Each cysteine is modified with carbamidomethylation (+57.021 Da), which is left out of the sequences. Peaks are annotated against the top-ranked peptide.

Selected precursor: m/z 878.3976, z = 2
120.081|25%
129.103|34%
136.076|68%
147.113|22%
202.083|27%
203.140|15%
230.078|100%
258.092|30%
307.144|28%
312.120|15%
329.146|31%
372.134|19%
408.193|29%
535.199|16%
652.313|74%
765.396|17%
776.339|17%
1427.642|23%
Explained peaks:
147.113  y(1) +K
307.144  y(2) +C
408.193  y(3) +T
652.313  y(5) +PF
765.396  y(6) +L
1427.642  y(11)
230.078  b(2) +ND
329.146  b(3) +V
129.103  y(1)-H2O
312.120  b(3)-NH3
202.083  a(2)
258.092  internal PC
372.134  internal PCN
535.199  internal PCNY
776.339  internal PCNYQL
120.081  Imm-F
136.076  Imm-Y
What it could be:
1. NDVPCNYQLPFTCK, confident
Modified residues: only the fixed ones
Monoisotopic mass: 1754.7756 Da
Precursor mass error: +2.9 ppm
Matched intensity: 98%
From protein: Aggrecan core protein (ACAN, F7C3C6)
Measured neutral mass: 1754.781 Da
Peptide ends: one end was not made by the enzyme
Order not shown by the fragments: N1-D2, P4-Q8, P10-F11

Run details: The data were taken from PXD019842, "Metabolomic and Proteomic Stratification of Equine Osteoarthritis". Sample species: Equus caballus. Sample details: material: synovial fluid; extract: ProteoMiner depleted. The protease used was trypsin. For these measurements the instrument was Q Exactive.